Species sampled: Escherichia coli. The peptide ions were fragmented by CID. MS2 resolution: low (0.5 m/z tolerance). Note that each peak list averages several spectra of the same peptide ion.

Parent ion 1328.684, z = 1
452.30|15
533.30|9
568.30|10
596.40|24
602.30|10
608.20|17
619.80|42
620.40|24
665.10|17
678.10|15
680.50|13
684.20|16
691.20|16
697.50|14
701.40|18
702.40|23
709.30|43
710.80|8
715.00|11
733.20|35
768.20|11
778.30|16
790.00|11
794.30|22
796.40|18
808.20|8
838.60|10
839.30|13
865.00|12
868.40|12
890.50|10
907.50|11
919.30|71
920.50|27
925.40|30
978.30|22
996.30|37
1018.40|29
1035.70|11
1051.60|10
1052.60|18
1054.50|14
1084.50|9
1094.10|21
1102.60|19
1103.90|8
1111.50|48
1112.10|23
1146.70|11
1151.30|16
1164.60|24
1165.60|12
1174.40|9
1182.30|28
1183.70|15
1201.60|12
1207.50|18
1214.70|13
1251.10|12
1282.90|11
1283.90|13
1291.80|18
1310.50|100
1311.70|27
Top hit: GGPVVWLSEADAK [99%]
Modifications: none | Calculated monoisotopic mass: 1327.6772 Da | Share of listed intensity explained: 42% | Bonds covered: 8 of 12 | Taxon: Escherichia coli | Order taken from the database: G1-V4, A12-K13
Explained peaks:
533.30  y5
568.30  a6
691.20  b7-H2O
709.30  b7
733.20  y7
778.30  b8-H2O
796.40  b8
907.50  b9-H2O
919.30  y8
925.40  b9
978.30  b10-H2O
996.30  b10
1018.40  y9
1111.50  b11
1164.60  b12-H2O
1165.60  b12-H2O 13C
1310.50  precursor-H2O